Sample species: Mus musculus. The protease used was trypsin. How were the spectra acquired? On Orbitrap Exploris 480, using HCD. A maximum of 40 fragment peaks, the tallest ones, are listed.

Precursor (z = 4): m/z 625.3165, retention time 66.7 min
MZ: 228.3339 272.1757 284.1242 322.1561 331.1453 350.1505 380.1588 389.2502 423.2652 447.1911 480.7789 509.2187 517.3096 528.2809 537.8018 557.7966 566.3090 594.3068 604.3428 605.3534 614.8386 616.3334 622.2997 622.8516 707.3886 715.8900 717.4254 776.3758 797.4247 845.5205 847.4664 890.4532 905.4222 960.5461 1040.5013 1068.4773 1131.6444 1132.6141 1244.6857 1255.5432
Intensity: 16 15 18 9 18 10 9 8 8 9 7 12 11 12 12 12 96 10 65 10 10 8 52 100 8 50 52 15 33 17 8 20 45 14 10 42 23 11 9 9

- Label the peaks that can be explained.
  {"y3 +LTR": 389.2502, "y4 +Q": 517.3096, "y5 +S": 604.3428, "y6 +I": 717.4254, "y7 +K": 845.5205, "y7++": 423.2652, "y8 +D": 960.5461, "y8++": 480.7789, "y9++ +N": 537.8018, "y10++ +G": 566.3090, "y11 +L": 1244.6857, "y11++": 622.8516, "y12++ +W": 715.8900, "y13++ +Y": 797.4247, "y15++ +GE": 890.4532, "b4": 509.2187, "b5 +L": 622.2997, "b7 +PG": 776.3758, "b8 +E": 905.4222, "b9 +Y": 1068.4773, "y10-NH3++": 557.7966, "a5": 594.3068, "int. PGE": 284.1242, "int. YW-CO": 322.1561, "int. C(+57.02)GL": 331.1453, "int. YW": 350.1505, "int. PGEY": 447.1911}

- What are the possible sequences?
  KYC(+57.02)GLPGEYWLGNDKISQLTR
Assignment confidence: firm, 99%

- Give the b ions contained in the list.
  b4, b5, b7, b8 and b9.

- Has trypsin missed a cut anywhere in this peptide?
  Missed cleavage count: 2; located after K1 and K15.

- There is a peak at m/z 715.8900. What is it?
  For m/z 715.8900, the assignment is y12++: the last 12 residues (WLGNDKISQLTR), charge 2+.

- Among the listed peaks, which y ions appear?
  y3, y4, y5, y6, y7, y8, y9, y10, y11, y12, y13 and y15.